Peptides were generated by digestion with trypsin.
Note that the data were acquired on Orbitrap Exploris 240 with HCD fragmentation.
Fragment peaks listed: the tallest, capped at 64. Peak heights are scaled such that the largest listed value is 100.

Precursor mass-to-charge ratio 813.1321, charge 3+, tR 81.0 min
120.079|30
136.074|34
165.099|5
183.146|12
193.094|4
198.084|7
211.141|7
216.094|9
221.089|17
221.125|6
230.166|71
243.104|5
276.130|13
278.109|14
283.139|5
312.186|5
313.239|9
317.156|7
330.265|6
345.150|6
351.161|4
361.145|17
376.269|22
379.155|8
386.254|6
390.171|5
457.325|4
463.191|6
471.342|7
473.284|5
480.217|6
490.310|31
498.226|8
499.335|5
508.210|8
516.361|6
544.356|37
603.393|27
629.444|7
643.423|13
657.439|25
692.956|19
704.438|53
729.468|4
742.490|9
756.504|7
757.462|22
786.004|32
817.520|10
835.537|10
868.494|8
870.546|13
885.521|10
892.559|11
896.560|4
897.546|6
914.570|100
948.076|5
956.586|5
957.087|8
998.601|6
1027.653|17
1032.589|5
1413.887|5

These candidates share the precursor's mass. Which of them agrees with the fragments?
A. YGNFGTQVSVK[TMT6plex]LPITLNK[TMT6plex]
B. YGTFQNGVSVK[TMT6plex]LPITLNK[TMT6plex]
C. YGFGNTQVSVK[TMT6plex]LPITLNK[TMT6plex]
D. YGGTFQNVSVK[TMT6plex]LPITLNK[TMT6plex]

D; YGGTFQNVSVK[TMT6plex]LPITLNK[TMT6plex].

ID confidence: almost certain, 99%
Peaks accounted for: y1 at 376.269 | y2 at 490.310 | y3 at 603.393 | y4 at 704.438 | y5 at 817.520 | y6 at 914.570 | y7 at 1027.653 | y8²⁺ at 692.956 | y9²⁺ at 742.490 | y10²⁺ at 786.004 | y11²⁺ at 835.537 | y12²⁺ at 892.559 | y13²⁺ at 956.586 | b2 at 221.089 | b3 at 278.109 | b4 at 379.155 | y2-NH3 at 473.284 | y6-H2O at 896.560 | y6-NH3 at 897.546 | y13-NH3²⁺ at 948.076 | b4-H2O at 361.145 | b5-H2O at 508.210 | a2 at 193.094 | a4 at 351.161 | LP-CO internal at 183.146 | GGT-H2O internal at 198.084 | LP internal at 211.141 | GGT internal at 216.094 | QN internal at 243.104 | FQ internal at 276.130 | PIT internal at 312.186 | FQN internal at 390.171 | VK[TMT6plex] internal at 457.325 | K[TMT6plex]L internal at 471.342 | SVK[TMT6plex] internal at 544.356 | VSVK[TMT6plex] internal at 643.423 | SVK[TMT6plex]L internal at 657.439 | Imm-F at 120.079 | Imm-Y at 136.074 | whole tag at 230.166 | y13²⁺ iso1 at 957.087